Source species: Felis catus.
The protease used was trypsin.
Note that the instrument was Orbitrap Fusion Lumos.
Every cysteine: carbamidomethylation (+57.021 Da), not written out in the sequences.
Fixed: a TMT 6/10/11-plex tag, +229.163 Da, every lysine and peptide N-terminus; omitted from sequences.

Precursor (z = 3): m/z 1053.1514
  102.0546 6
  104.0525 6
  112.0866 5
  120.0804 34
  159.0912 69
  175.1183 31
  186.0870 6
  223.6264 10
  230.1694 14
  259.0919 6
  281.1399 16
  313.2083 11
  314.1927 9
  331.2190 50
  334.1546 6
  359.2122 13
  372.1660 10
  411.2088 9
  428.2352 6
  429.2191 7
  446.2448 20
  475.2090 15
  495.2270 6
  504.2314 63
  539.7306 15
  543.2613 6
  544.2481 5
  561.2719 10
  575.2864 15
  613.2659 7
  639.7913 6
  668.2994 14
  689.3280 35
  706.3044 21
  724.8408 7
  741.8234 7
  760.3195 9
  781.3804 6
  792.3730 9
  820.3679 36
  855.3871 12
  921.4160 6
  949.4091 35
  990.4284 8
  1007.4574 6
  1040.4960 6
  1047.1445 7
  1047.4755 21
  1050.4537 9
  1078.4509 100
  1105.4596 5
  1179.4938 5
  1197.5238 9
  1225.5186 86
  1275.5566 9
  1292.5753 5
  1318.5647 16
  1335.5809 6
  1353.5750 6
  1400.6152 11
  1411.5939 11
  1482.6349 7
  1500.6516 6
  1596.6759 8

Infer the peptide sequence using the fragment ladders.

At charge 3+, a precursor m/z of 1053.1514 gives a neutral mass of 3156.432 Da.

Stepping through the y ions from the C-terminus, beginning from water plus a proton (19.018):
y1 175.1183: +156.1005 = R
y2 331.2190: +156.1007 = R
y4 561.2719: +230.0529 = tentatively D + D
y? 1007.4574: +446.1855 = an unread stretch
y? 1335.5809: +328.1235 = an unread stretch
Step from the final y ion to the whole peptide (MH+): 1821.86 = an unread stretch

Starting from a proton (1.007), the b series reads from the N-terminus:
b1 359.2122: +358.2049 = E with the terminal +229.16
b2 446.2448: +87.0326 = S
b3 575.2864: +129.0416 = E
b4 689.3280: +114.0416 = N
b5 820.3679: +131.0399 = M
b6 949.4091: +129.0412 = E
b7 1078.4509: +129.0418 = E
b8 1225.5186: +147.0677 = F
b9 1411.5939: +186.0753 = W
b10 1482.6349: +71.0410 = A
b11 1596.6759: +114.0410 = N

Between the cleavages of b 1596.6759 and y 1335.5809, by the precursor mass: 226.19 = an unread stretch

These steps get as far as ESENMEEFWAN<gap 226.19><gap 328.1235><gap 446.1855><gap 230.0529>RR, leaving the gaps open.

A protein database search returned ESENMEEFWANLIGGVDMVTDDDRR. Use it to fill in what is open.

- LI: calculated 226.168, observed 226.19
- GGVD: calculated 328.138, observed 328.1235
- MVTD: calculated 446.184, observed 446.1855
- DD: calculated 230.054, observed 230.0529
The peptide's calculated mass is 3156.433 Da.

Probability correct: 0.99
Labelled peaks: imm. E (102.0546), imm. M (104.0525), imm. R-NH3 (112.0866), imm. F (120.0804), imm. W (159.0912), y1 (175.1183), AN internal (186.0870), y3 2+ (223.6264), cleaved tag (230.1694), EE internal (259.0919), y4 2+ (281.1399), y2-H2O (313.2083), y2-NH3 (314.1927), y2 (331.2190), FW internal (334.1546), b1 (359.2122), WAN internal (372.1660), b2-H2O (428.2352), y3-NH3 (429.2191), b2 (446.2448), y8-H2O 2+ (495.2270), y8 2+ (504.2314), y4-H2O (543.2613), y4-NH3 (544.2481), y4 (561.2719), b3 (575.2864), y11 2+ (639.7913), y12 2+ (668.2994), b4 (689.3280), y13 2+ (724.8408), y6-NH3 (760.3195), y14 2+ (781.3804), a5 (792.3730), b5 (820.3679), a6 (921.4160), b6 (949.4091), y8-NH3 (990.4284), y8 (1007.4574), y18 2+ (1040.4960), parent-H2O 3+ (1047.1445), parent-NH3 3+ (1047.4755), a7 (1050.4537), b7 (1078.4509), y9-NH3 (1105.4596), a8 (1197.5238), b8 (1225.5186), y12-NH3 (1318.5647), y12 (1335.5809), b9 (1411.5939), b10 (1482.6349), b11 (1596.6759)